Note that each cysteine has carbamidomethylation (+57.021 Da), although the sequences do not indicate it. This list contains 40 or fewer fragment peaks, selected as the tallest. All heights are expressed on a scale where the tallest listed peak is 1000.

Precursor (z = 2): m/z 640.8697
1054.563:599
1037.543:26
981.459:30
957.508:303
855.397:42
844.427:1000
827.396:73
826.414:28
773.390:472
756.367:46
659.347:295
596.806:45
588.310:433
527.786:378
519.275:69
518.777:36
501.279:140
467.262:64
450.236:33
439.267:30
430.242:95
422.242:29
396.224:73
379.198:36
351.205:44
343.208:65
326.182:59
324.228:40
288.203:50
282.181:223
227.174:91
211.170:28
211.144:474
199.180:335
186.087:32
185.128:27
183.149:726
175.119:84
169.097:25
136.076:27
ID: LLPLANASASPAR - 99%
Formula: C56H97N17O17
Error: +0.0 ppm
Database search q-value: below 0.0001
Protein: DEAD-box ATP-dependent RNA helicase RhpA (rhlE, Q1LK67)
Measured neutral mass: 1279.725 Da
Ions assigned:
  175.119 y1
  343.208 y3
  430.242 y4
  501.279 y5
  588.310 y6
  659.347 y7
  773.390 y8
  844.427 y9
  957.508 y10
  1054.563 y11
  527.786 y11^2+
  227.174 b2
  324.228 b3
  326.182 y3-NH3
  756.367 y8-NH3
  826.414 y9-H2O
  827.396 y9-NH3
  1037.543 y11-NH3
  518.777 y11-H2O^2+
  519.275 y11-NH3^2+
  199.180 a2
  169.097 internal PA
  183.149 internal LP-CO
  185.128 internal LA
  186.087 internal AN
  211.144 internal LP
  282.181 internal PLA
  396.224 internal PLAN
  467.262 internal PLANA

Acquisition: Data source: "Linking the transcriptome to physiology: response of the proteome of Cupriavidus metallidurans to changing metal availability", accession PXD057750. This sample is of Cupriavidus metallidurans CH34 origin. Sample details: medium: Tris-buffered mineral salt medium with sodium gluconate. Enzymatic digestion was performed using trypsin. The instrument was Orbitrap Exploris 480, and the fragmentation method was HCD.